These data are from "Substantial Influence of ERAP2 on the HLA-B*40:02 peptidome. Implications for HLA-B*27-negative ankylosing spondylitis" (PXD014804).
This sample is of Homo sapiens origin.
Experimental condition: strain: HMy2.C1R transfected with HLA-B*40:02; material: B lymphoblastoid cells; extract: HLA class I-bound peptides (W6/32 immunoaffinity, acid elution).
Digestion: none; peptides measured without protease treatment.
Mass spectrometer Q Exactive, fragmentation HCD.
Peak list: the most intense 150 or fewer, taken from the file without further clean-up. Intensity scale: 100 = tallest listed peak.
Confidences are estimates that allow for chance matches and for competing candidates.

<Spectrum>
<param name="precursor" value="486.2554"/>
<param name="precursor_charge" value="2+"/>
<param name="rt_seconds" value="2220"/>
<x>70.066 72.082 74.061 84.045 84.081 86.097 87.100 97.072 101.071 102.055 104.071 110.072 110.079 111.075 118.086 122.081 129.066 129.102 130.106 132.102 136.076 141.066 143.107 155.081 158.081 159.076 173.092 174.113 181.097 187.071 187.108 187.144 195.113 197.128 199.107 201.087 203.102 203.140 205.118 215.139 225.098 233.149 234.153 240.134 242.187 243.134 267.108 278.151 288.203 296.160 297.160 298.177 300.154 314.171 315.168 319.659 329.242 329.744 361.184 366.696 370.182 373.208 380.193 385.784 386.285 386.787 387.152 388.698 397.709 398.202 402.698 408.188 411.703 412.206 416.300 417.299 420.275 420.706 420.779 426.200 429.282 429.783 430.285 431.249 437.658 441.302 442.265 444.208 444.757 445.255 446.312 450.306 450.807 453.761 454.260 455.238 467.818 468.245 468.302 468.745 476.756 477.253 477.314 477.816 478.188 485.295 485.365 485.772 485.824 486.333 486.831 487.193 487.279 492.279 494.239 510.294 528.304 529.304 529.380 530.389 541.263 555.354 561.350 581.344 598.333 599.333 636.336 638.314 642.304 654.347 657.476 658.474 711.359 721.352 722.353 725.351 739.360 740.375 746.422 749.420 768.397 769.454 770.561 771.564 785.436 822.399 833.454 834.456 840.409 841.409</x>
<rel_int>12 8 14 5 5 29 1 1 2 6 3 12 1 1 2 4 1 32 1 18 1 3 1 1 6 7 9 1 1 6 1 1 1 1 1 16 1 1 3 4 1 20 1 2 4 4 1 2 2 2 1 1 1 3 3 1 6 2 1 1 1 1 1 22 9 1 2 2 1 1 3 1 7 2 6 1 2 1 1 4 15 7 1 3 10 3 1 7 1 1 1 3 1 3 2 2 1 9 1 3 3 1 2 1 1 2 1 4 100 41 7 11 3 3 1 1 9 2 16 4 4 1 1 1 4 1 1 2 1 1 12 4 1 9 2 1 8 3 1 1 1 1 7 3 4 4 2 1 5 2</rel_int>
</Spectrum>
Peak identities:
- y1 +L, 132.102
- y2 +T, 233.149
- y4 +PT, 431.249
- y5 +P, 528.304
- y7 +KE, 785.436
- b2 +GE, 187.071
- b3 +K, 315.168
- b4 +E, 444.208
- b5 +P, 541.263
- b6 +P, 638.314
- b6++, 319.659
- b7 +T, 739.360
- b7++, 370.182
- b8 +T, 840.409
- b8++, 420.706
- y2-H2O, 215.139
- y5-H2O, 510.294
- b4-H2O, 426.200
- b7-H2O, 721.352
- b7-H2O++, 361.184
- b8-H2O, 822.399
- b8-H2O++, 411.703
- a2, 159.076
- int. PPT-H2O, 278.151
- int. PPT, 296.160
- int. PTT, 300.154
- Imm-P, 70.066
- Imm-T, 74.061
- Imm-E-H2O, 84.045
- Imm-K-NH3, 84.081
- Imm-L/I, 86.097
- Imm-E, 102.055
- Imm-L/I 13C, 87.100
- y2 13C, 234.153
- int. PPT 13C, 297.160
- b8-H2O++ 13C, 412.206
- y5 13C, 529.304
- b7-H2O 13C, 722.353
- b8 13C, 841.409
Suggested sequence: GEKEPPTTL
ID confidence: 0.99
Modifications: none; Theoretical neutral mass: 970.4971 Da; Precursor mass error: -0.9 ppm; Share of listed intensity explained: 30%; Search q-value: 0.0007; Precursor neutral mass: 970.496 Da
Probably mixed in: AELKIKRL (2+, m/z 485.82): b2 201.087, y2 288.203, b3 314.171, y3 416.300, b4 442.265, y4 529.380, b5 555.354, y5 657.476, y6 770.561